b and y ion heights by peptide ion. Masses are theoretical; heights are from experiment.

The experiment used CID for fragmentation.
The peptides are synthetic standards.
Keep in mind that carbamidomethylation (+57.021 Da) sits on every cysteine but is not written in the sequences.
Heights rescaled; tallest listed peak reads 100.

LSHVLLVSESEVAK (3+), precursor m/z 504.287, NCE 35
(218.150, 4%) [y2] | (317.218, 3%) [y3] | (331.671, 2%) [y6++] | (332.213, 8%) [b6++] | (338.182, 2%) [b3]
(375.187, 66%) [y7++] | (381.747, 58%) [b7++] | (424.722, 46%) [y8++] | (437.251, 3%) [b4] | (446.261, 8%) [y4]
(481.264, 12%) [y9++] | (489.785, 23%) [b9++] | (533.293, 48%) [y5] | (537.806, 1%) [y10++] | (550.335, 12%) [b5]
(597.822, 4%) [b11++] | (647.356, 10%) [b12++] | (655.869, 2%) [y12++] | (662.336, 35%) [y6] | (663.419, 54%) [b6]
(682.875, 9%) [b13++] | (749.368, 100%) [y7] | (762.487, 43%) [b7] | (848.436, 8%) [y8] | (849.519, 6%) [b8]

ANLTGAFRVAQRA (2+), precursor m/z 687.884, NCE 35
(299.171, 1%) [b3] | (445.252, 3%) [y4] | (459.767, 1%) [y8++] | (488.278, 2%) [y9++] | (501.280, 1%) [b10++]
(528.278, 1%) [b6] | (538.802, 1%) [y10++] | (544.320, 4%) [y5] | (595.344, 11%) [y11++] | (643.360, 18%) [b12++]
(652.365, 100%) [y12++] | (831.447, 6%) [b8] | (847.490, 2%) [y7] | (930.516, 2%) [b9] | (1001.553, 3%) [b10]
(1129.611, 3%) [b11]

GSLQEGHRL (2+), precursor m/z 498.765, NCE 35
(258.145, 8%) [b3] | (288.203, 28%) [y2] | (306.167, 7%) [y5++] | (370.196, 11%) [y6++] | (386.203, 7%) [b4]
(425.262, 21%) [y3] | (426.738, 55%) [y7++] | (433.217, 88%) [b8++] | (470.254, 21%) [y8++] | (482.283, 100%) [y4]
(515.246, 7%) [b5] | (572.267, 1%) [b6] | (611.326, 77%) [y5] | (709.326, 17%) [b7] | (739.385, 33%) [y6]
(852.469, 3%) [y7] | (865.427, 4%) [b8]

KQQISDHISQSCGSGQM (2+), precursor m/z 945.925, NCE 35
(335.138, 2%) [y3] | (385.219, 3%) [b3] | (422.170, 3%) [y4] | (475.756, 2%) [b8++] | (479.192, 6%) [y5]
(498.303, 6%) [b4] | (583.302, 3%) [b10++] | (585.336, 4%) [b5] | (639.223, 15%) [y6] | (653.761, 4%) [y12++]
(697.277, 4%) [y13++] | (700.362, 25%) [b6] | (706.833, 2%) [b12++] | (726.255, 31%) [y7] | (735.344, 6%) [b13++]
(753.819, 2%) [y14++] | (778.860, 23%) [b14++] | (807.370, 11%) [b15++] | (817.849, 3%) [y15++] | (837.421, 36%) [b7]
(854.313, 33%) [y8] | (871.400, 100%) [b16++] | (881.878, 86%) [y16++] | (950.505, 7%) [b8] | (1037.537, 22%) [b9]
(1054.429, 14%) [y10] | (1165.596, 42%) [b10] | (1191.488, 33%) [y11] | (1252.628, 18%) [b11] | (1306.515, 11%) [y12]
(1393.547, 19%) [y13] | (1412.659, 11%) [b12] | (1469.680, 5%) [b13] | (1506.631, 4%) [y14] | (1613.734, 6%) [b15]
(1634.690, 4%) [y15]

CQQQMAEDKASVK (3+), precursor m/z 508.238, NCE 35
(147.113, 2%) [y1] | (246.181, 2%) [y2] | (266.676, 16%) [y5++] | (289.096, 26%) [b2] | (324.190, 26%) [y6++]
(333.213, 4%) [y3] | (388.711, 14%) [y7++] | (404.250, 14%) [y4] | (417.155, 12%) [b3] | (424.230, 42%) [y8++]
(489.750, 48%) [y9++] | (532.345, 12%) [y5] | (545.214, 82%) [b4] | (553.779, 40%) [y10++] | (595.750, 4%) [b10++]
(617.808, 100%) [y11++] | (639.266, 8%) [b11++] | (647.372, 22%) [y6] | (676.254, 20%) [b5] | (681.838, 14%) [y12++]
(688.800, 6%) [b12++] | (747.291, 8%) [b6] | (776.415, 34%) [y7] | (847.452, 18%) [y8] | (876.334, 6%) [b7]
(978.492, 2%) [y9] | (991.361, 8%) [b8]